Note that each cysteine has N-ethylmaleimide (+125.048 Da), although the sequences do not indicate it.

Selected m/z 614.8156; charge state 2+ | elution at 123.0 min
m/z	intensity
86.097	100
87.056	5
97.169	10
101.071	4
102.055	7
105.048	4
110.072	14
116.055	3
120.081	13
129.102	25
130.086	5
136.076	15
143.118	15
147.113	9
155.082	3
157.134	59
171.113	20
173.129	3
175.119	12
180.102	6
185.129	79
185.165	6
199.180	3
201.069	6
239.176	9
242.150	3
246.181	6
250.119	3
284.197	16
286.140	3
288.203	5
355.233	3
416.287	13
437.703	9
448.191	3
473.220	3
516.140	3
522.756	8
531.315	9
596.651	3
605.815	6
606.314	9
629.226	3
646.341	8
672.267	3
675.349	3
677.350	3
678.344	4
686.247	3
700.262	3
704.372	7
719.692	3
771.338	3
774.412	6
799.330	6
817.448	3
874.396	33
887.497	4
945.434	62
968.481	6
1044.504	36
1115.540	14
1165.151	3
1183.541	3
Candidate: LAVACDDGIVK (confidence 0.99)
Molecular formula: C53H89N13O18S
Precursor error: -0.2 ppm
Cleavages seen: 9 of 10
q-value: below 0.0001
From protein: Coronin (pod1, D6W4T8)
Order taken from the database: G8-I9
Fragment ions: L/I immonium 86.097, y1-H2O 129.102, y1-NH3 130.086, internal-AV-CO 143.118, y1 147.113, a2 157.134, internal-AV 171.113, b2 185.129, internal-AVA 242.150, y2 246.181, b3 284.197, internal-DGI 286.140, b4 355.233, y4 416.287, y7++ 437.703, y8++ 473.220, internal-CDDG 516.140, y9++ 522.756, y5 531.315, parent-H2O++ 605.815, parent-H2O++ iso1 606.314, y6 646.341, y7 874.396, y8 945.434, y9 1044.504, y10 1115.540

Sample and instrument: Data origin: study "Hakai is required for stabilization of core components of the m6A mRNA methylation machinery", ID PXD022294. organism=Drosophila melanogaster. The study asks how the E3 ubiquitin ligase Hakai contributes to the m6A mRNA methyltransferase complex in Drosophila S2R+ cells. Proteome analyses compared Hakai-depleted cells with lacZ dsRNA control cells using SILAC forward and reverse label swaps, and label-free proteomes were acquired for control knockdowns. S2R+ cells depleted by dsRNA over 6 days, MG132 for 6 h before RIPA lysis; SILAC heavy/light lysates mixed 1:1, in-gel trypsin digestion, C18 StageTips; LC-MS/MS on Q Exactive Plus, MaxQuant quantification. Conditions of this sample: strain: S2R+; material: cells; genotype: control knockdown (lacZ dsRNA). The digestion used trypsin. The mass spectrometer used was Q Exactive Plus, with HCD as the fragmentation method.